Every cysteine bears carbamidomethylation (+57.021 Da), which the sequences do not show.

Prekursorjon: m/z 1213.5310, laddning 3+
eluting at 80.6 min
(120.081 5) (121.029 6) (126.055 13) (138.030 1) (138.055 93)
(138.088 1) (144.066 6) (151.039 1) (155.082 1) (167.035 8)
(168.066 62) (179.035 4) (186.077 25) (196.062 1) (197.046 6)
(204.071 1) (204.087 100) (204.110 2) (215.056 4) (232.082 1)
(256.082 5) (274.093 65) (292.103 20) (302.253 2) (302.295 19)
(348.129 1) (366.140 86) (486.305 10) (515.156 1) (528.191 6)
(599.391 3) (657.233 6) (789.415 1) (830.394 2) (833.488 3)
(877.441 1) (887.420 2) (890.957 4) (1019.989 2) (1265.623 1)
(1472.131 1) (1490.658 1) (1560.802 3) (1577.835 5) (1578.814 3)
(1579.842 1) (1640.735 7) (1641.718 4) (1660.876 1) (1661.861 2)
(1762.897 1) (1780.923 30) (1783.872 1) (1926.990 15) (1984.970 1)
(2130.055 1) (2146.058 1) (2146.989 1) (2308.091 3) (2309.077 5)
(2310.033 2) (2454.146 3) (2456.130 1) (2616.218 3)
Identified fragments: {"y4": 486.305, "y5 +L": 599.391, "y7 +SF": 833.488, "ox HexNAc fragment": 138.055, "ox HexNAc fragment": 144.066, "ox HexNAc-2H2O": 168.066, "ox HexNAc-H2O": 186.077, "ox HexNAc": 204.087, "ox NeuAc-H2O": 274.093, "ox NeuAc": 292.103, "ox HexHexNAc": 366.140, "ox Hex2HexNAc": 528.191, "ox HexHexNAcNeuAc": 657.233, "Y0^2": 789.415, "Y1^2": 890.957, "Y0": 1577.835, "Y1": 1780.923, "Y1+Fuc": 1926.990, "Y2+Fuc": 2130.055, "Y3": 2146.058, "Y4": 2308.091, "immonium F": 120.081, "Y4 isotope": 2309.077}
Hits:
1. MIEN(HexNAc4Hex5Fuc1NeuAc1)GSLSFLPTLR at M+1 (strong)
Modified residues: an N-glycan of composition HexNAc4Hex5Fuc1NeuAc1 on N4 | Organism: Homo sapiens | Residues whose order the peaks leave open: M1-L7, S8-F9, P11-R14

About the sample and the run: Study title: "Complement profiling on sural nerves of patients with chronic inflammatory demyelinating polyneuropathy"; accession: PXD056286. The sample comes from Homo sapiens. Proteolysis was carried out with trypsin. Instrument used: Q Exactive HF. Fragmentation used: HCD.